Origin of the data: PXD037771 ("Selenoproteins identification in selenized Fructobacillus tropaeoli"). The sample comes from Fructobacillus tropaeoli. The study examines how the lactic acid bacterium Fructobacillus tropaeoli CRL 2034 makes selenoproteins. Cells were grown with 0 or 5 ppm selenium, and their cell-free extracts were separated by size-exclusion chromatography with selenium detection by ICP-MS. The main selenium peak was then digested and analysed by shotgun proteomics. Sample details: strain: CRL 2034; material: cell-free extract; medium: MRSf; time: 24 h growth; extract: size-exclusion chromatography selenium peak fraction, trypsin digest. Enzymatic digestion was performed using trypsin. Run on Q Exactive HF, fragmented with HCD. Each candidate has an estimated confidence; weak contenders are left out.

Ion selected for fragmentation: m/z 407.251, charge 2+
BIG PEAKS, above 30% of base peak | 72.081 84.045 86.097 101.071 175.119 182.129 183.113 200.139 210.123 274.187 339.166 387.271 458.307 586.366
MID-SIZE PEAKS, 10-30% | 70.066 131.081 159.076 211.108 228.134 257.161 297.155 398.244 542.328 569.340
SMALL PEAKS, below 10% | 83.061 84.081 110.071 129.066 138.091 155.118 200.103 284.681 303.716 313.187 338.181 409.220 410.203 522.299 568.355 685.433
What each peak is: 175.119 y1 +R | 274.187 y2 +V | 387.271 y3 +I | 458.307 y4 +A | 586.366 y5 +Q | 685.433 y6 +V | 228.134 b2 +QV | 257.161 y2-NH3 | 569.340 y5-NH3 | 210.123 b2-H2O | 211.108 b2-NH3 | 338.181 b3-H2O | 339.166 b3-NH3 | 409.220 b4-H2O | 410.203 b4-NH3 | 522.299 b5-H2O | 101.071 a1 | 200.139 a2 | 398.244 prec-H2O(2+) | 200.103 QA internal | 313.187 QAI internal | 72.081 imm. V | 84.045 imm. Q-NH3 | 86.097 imm. L/I
Peptide matches:
#1 QVQAIVR - 0.99
Calculated monoisotopic mass: 812.4868 Da
Intensity explained: 68%
Cleavages seen: 6 of 6
Species: Fructobacillus tropaeoli